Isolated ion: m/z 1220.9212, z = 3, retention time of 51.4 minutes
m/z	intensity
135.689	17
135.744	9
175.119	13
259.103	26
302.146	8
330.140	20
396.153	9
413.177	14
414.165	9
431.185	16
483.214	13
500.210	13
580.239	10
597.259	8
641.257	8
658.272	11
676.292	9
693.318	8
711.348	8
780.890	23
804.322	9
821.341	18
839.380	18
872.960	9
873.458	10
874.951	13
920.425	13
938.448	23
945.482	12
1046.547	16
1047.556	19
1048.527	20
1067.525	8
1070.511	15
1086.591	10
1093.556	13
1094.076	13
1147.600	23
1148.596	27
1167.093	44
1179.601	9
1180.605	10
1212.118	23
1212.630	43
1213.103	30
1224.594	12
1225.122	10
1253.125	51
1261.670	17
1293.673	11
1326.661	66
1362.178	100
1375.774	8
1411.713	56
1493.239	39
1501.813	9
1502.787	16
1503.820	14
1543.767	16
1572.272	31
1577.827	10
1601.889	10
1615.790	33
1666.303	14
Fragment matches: {"175.119": "y1", "259.103": "b3", "302.146": "a4", "330.140": "b4", "413.177": "b5-H2O", "414.165": "b5-NH3", "431.185": "b5", "500.210": "b6-H2O", "658.272": "b8-H2O", "676.292": "b8", "780.890": "y13^2", "821.341": "b9-H2O", "920.425": "b10-H2O", "1093.556": "y19^2", "1167.093": "y20^2", "1224.594": "y21^2", "1253.125": "y22^2", "1326.661": "y23^2", "1362.178": "y24^2", "1411.713": "y25^2", "1493.239": "y26^2", "1543.767": "y27^2", "1572.272": "y28^2", "1615.790": "y29^2", "1666.303": "y30^2"}
Peptide: SGNATSGTYVAFGDFGLQVLDRGWITNNQIEACR - good, 90%
PTMs: none; Elemental formula: C159H242N46O52S; Matched intensity: 55%; Cleavages seen: 15 of 33; Organism: Akkermansia muciniphila; Measured neutral mass: 3659.742 Da; Stretches of unproven order: S1-N3, G16-D21, R22-C33

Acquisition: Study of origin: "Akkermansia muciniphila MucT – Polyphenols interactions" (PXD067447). Species of origin: Akkermansia muciniphila ATCC BAA-835. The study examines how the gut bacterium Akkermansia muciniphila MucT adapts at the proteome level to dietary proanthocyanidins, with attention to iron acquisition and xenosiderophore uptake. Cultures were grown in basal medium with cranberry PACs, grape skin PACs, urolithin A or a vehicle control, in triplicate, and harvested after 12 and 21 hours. Conditions of this sample: strain: MucT (ATCC BAA-835); material: cells; medium: basal medium; treatment: vehicle control; time: 21 h. The protein sample was treated with trypsin for digestion. Mass spectrometer Orbitrap Exploris 480, fragmentation HCD.